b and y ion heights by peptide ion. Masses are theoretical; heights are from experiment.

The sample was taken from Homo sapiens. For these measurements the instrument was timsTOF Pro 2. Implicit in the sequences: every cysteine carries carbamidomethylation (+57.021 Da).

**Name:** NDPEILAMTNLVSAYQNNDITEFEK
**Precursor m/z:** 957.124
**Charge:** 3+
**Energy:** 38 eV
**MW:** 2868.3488
mz & Rel. Int. & label \\
276.155 & 6011 & y2 \\
423.224 & 9272 & y3 \\
456.173 & 7749 & b4 \\
552.266 & 6303 & y4 \\
569.257 & 8477 & b5 \\
653.314 & 5580 & y5 \\
682.341 & 10000 & b6 \\
700.820 & 4928 & y11²⁺ \\
753.378 & 3549 & b7 \\
779.855 & 8693 & y13²⁺ \\
829.389 & 6159 & y14²⁺ \\
881.425 & 5216 & y7 \\
884.418 & 5359 & b8 \\
885.931 & 7170 & y15²⁺ \\
985.466 & 3767 & b9 \\
995.468 & 3985 & y8 \\
1094.515 & 8329 & y19²⁺ \\
1099.509 & 1522 & b10 \\
1109.511 & 6087 & y9 \\
1151.057 & 8693 & y20²⁺ \\
1212.593 & 8185 & b11 \\
1237.570 & 5144 & y10 \\
1272.120 & 3839 & y22²⁺ \\
1311.661 & 5723 & b12 \\
1398.693 & 3695 & b13 \\
1400.633 & 4346 & y11 \\
1471.670 & 3839 & y12 \\
1558.702 & 4346 & y13 \\
1657.770 & 652 & y14 \\

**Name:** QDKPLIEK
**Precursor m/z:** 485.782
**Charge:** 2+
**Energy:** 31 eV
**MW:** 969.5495
mz & Rel. Int. & label \\
276.155 & 7021 & y2 \\
389.239 & 10000 & y3 \\
469.241 & 7163 & b4 \\
502.324 & 9717 & y4 \\
582.325 & 8726 & b5 \\
599.376 & 6240 & y5 \\

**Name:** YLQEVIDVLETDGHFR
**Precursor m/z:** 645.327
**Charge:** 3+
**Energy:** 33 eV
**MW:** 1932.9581
mz & Rel. Int. & label \\
405.213 & 2983 & b3 \\
459.246 & 4263 & y3 \\
487.738 & 5425 & y8²⁺ \\
516.268 & 5776 & y4 \\
631.295 & 3528 & y5 \\
633.324 & 5234 & b5 \\
651.328 & 4844 & y11²⁺ \\
700.862 & 2480 & y12²⁺ \\
732.342 & 10000 & y6 \\
746.408 & 2404 & b6 \\
765.383 & 4883 & y13²⁺ \\
829.413 & 3953 & y14²⁺ \\
861.385 & 4690 & y7 \\
885.955 & 4070 & y15²⁺ \\
974.469 & 3333 & y8 \\
1073.537 & 3333 & y9 \\
1188.564 & 5078 & y10 \\
1301.648 & 2791 & y11 \\

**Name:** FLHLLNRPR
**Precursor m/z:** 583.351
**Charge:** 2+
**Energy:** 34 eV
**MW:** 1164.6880
mz & Rel. Int. & label \\
398.219 & 9482 & b3 \\
428.273 & 3376 & y3 \\
511.303 & 4285 & b4 \\
542.316 & 8379 & y4 \\
655.400 & 10000 & y5 \\
738.430 & 4221 & b6 \\
768.484 & 9868 & y6 \\
894.531 & 4675 & b7 \\
905.543 & 584 & y7 \\
991.584 & 5000 & b8 \\

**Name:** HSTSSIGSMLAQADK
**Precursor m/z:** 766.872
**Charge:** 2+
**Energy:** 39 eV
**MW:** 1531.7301
mz & Rel. Int. & label \\
326.146 & 4873 & b3 \\
413.178 & 4114 & b4 \\
461.235 & 10000 & y4 \\
500.210 & 5000 & b5 \\
645.357 & 5317 & y6 \\
757.348 & 3481 & b8 \\
863.429 & 8418 & y8 \\
920.451 & 7407 & y9 \\
1001.472 & 4746 & b10 \\
1033.535 & 3608 & y10 \\
1072.509 & 3608 & b11 \\
1200.568 & 4683 & b12 \\
1207.599 & 3291 & y12 \\
1271.605 & 4114 & b13 \\
1308.646 & 3481 & y13 \\

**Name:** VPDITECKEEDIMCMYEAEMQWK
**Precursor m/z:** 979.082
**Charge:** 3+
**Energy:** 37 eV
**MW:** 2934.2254
mz & Rel. Int. & label \\
312.155 & 3162 & b3 \\
425.239 & 4819 & b4 \\
461.251 & 6270 & y3 \\
526.287 & 4094 & b5 \\
592.291 & 4146 & y4 \\
655.330 & 5649 & b6 \\
658.787 & 10000 & b11²⁺ \\
688.278 & 7148 & y10²⁺ \\
715.329 & 4766 & b12²⁺ \\
721.334 & 3833 & y5 \\
753.798 & 6216 & y11²⁺ \\
780.850 & 3315 & b13²⁺ \\
792.371 & 7407 & y6 \\
815.360 & 5181 & b7 \\
860.865 & 4714 & b14²⁺ \\
921.413 & 3057 & y7 \\
926.385 & 5337 & b15²⁺ \\
943.455 & 2798 & b8 \\
1007.917 & 2177 & b16²⁺ \\
1072.438 & 4973 & b17²⁺ \\
1084.477 & 2383 & y8 \\
1205.480 & 3213 & y18²⁺ \\
1215.517 & 6011 & y9 \\
1256.004 & 7515 & y19²⁺ \\
1312.546 & 3628 & y20²⁺ \\

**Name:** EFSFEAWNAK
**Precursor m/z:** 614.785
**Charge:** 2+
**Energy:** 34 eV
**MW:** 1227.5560
mz & Rel. Int. & label \\
218.150 & 5254 & y2 \\
277.118 & 716 & b2 \\
332.193 & 5518 & y3 \\
364.150 & 1220 & b3 \\
511.219 & 4961 & b4 \\
518.272 & 5571 & y4 \\
589.309 & 9043 & y5 \\
718.352 & 10000 & y6 \\
865.420 & 6367 & y7 \\
897.378 & 1750 & b7 \\
952.452 & 9790 & y8 \\
1099.521 & 2494 & y9 \\

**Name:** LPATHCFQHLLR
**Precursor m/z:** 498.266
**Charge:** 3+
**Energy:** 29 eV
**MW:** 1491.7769
mz & Rel. Int. & label \\
401.287 & 4590 & y3 \\
487.255 & 5454 & y7²⁺ \\
538.346 & 8955 & y4 \\
555.785 & 5044 & y8²⁺ \\
603.298 & 6680 & b10²⁺ \\
606.309 & 8955 & y9²⁺ \\
641.827 & 10000 & y10²⁺ \\
666.405 & 7407 & y5 \\
690.354 & 5820 & y11²⁺ \\
813.473 & 4092 & y6 \\
973.504 & 2864 & y7 \\
1110.562 & 4272 & y8 \\